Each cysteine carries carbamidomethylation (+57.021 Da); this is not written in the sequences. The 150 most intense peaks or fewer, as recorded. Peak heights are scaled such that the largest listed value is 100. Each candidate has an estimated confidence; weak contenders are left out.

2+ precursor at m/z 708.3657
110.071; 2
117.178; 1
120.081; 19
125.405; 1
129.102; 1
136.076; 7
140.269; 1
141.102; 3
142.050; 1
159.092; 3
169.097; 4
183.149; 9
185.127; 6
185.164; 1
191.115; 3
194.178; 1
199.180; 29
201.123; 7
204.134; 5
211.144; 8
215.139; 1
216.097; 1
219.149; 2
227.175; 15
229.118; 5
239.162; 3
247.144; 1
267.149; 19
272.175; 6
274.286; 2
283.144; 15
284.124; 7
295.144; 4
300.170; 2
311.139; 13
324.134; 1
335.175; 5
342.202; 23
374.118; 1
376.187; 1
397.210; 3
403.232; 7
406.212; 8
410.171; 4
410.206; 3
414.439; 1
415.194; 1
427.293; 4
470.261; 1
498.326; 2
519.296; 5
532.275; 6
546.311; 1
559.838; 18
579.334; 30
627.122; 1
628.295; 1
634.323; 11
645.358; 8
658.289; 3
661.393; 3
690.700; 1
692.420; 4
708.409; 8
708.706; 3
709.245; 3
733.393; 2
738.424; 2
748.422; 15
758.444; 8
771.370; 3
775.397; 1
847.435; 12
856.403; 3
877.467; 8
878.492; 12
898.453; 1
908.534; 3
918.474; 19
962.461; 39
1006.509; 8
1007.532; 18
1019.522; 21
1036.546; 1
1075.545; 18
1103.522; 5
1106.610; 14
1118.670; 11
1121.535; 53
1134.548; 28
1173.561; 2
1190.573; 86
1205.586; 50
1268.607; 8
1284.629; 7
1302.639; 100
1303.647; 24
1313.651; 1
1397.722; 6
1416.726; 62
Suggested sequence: LPADTCLLEFAR[Label:13C(6)15N(4)]
Estimated confidence: 0.99
Error: +1.0 ppm
Share of listed intensity explained: 32%
Backbone bonds with an ion: 10 of 11
Organism: Homo sapiens
Marked peaks:
185.127 → y1
403.232 → y3
532.275 → y4
645.358 → y5
758.444 → y6
918.474 → y7
1019.522 → y8
1134.548 → y9
1205.586 → y10
1302.639 → y11
211.144 → b2
397.210 → b4
658.289 → b6
771.370 → b7
1284.629 → y11-H2O
183.149 → a2
284.124 → internal PAD
120.081 → immonium F
1303.647 → y11 isotope

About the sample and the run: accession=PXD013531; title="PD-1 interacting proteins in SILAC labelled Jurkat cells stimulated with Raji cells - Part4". In terms of species, the sample is from Homo sapiens. Recorded for this sample: strain: Jurkat T cells with heavy-labelled Raji B cells; material: PD-1-OST affinity-purified complexes from cell lysate; extract: Strep-Tactin affinity purification. Digestion: trypsin. Spectra were acquired on Orbitrap Fusion Lumos. Where isotope peaks gave a fragment's charge, it was converted to its singly charged m/z.